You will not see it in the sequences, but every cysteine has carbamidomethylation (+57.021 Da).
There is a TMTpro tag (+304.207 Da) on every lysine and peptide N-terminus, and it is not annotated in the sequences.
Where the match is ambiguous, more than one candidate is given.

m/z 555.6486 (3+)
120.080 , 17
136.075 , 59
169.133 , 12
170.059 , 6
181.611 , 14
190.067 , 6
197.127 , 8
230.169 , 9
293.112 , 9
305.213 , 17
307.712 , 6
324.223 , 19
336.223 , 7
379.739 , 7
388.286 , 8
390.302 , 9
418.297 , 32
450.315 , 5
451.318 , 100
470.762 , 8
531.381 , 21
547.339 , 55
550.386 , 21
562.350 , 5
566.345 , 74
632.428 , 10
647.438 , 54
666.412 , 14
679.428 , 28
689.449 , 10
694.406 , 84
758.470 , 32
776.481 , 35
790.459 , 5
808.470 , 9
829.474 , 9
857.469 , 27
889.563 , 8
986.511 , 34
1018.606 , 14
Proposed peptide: IEFYELDK
Est. probability: 0.99
Could also be: none found
PTMs: only the fixed ones
Mass error: -4.7 ppm
Share of listed intensity explained: 64%
Cleavages seen: 7 of 7
Protein match: Phosphomannomutase 2 (PMM2, O15305)
Location: 142-149
Neutral mass: 1663.924 Da
Residues whose order the peaks leave open: none
Identified fragments:
- Imm-F, 120.080
- Imm-Y, 136.075
- int YE, 293.112
- cleaved tag, 305.213
- a1, 390.302
- b1, 418.297
- y1, 451.318
- b2, 547.339
- y2, 566.345
- a3, 666.412
- y3, 679.428
- b3, 694.406
- y4-H2O, 790.459
- y4, 808.470
- a4, 829.474
- b4, 857.469
- b5, 986.511
Probable second peptide in the scan: LLTGSLEPVK/3 at m/z 555.68, with b2 531.381, y2 550.386, b3 632.428, y3 647.438, b4 689.449, b5 776.481, b6 889.563, b7 1018.606

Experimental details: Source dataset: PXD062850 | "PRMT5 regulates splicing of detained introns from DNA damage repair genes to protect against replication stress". The specimen is from Homo sapiens. Recorded for this sample: material: Merkel cell carcinoma cells. Protease for the digest: trypsin. For these measurements the instrument was Orbitrap Eclipse and fragmentation was done by HCD.